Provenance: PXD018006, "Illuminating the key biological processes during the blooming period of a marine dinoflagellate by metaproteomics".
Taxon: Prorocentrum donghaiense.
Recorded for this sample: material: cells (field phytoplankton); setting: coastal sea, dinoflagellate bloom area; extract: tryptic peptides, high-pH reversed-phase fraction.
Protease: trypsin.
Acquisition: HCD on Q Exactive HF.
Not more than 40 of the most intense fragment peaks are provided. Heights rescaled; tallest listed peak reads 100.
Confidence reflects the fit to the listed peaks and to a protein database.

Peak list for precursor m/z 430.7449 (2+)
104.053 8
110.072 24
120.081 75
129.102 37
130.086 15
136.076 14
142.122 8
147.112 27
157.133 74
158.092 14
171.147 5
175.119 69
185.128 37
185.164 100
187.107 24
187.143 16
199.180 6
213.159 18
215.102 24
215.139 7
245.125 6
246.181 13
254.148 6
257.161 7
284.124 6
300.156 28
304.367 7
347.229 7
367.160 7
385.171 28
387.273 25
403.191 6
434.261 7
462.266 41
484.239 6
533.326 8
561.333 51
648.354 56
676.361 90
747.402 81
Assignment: IADVSISR (99%)
Modifications: none | Theoretical neutral mass: 859.4763 Da | Mass error: -1.3 ppm | Matched intensity: 50% | Bonds covered: 5 of 7 | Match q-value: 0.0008 | Neutral mass: 859.475 Da | Order not fixed by the main ion series: S5-S7
Fragment assignments: {"175.119": "y1", "462.266": "y4", "561.333": "y5", "676.361": "y6", "747.402": "y7", "185.128": "b2", "300.156": "b3", "158.092": "y1-17", "245.125": "y2-17", "157.133": "a2", "187.107": "int. VS", "215.102": "int. DV"}